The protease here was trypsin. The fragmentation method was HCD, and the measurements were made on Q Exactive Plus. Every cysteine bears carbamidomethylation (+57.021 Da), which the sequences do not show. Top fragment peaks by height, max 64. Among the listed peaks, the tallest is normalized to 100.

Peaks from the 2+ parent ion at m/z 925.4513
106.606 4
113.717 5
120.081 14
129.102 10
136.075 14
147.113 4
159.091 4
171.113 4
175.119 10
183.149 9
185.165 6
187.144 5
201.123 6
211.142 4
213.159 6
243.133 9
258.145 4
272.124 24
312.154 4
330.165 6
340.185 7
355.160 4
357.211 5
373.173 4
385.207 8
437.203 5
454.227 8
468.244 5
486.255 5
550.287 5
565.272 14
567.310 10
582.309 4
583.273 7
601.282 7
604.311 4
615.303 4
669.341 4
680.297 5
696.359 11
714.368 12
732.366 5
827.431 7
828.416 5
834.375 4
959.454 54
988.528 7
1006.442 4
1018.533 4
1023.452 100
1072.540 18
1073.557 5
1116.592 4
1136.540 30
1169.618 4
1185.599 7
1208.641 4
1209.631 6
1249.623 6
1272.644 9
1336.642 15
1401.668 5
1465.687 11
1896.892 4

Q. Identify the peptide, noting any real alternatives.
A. GDVIESLLPM[+15.9949]VDNFER (0.99)

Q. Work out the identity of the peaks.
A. 120.081 is F immonium, 175.119 is y1, 183.149 is int(LP-CO), 185.165 is int(VI-CO), 201.123 is int(SL), 211.142 is int(LP), 213.159 is int(VI), 243.133 is int(IE), 272.124 is b3, 312.154 is int(IES-H2O), 330.165 is int(IES), 357.211 is a4, 385.207 is b4, 565.272 is y4, 583.273 is b6-H2O, 601.282 is b6, 680.297 is y5, 696.359 is b7-H2O, 714.368 is b7, 959.454 is y8-CH4SO, 1023.452 is y8, 1072.540 is y9-CH4SO, 1136.540 is y9, 1249.623 is y10, 1336.642 is y11, 1465.687 is y12

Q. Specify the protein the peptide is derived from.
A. GrpE protein homolog (AXG93_2772s1130, A0A176WGI7), residues 177 to 192.

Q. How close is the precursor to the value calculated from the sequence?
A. The m/z calculates to 925.4537, so the error is -2.5 ppm.

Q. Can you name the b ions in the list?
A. b3, b4, b6 and b7.

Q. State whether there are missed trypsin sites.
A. No missed sites.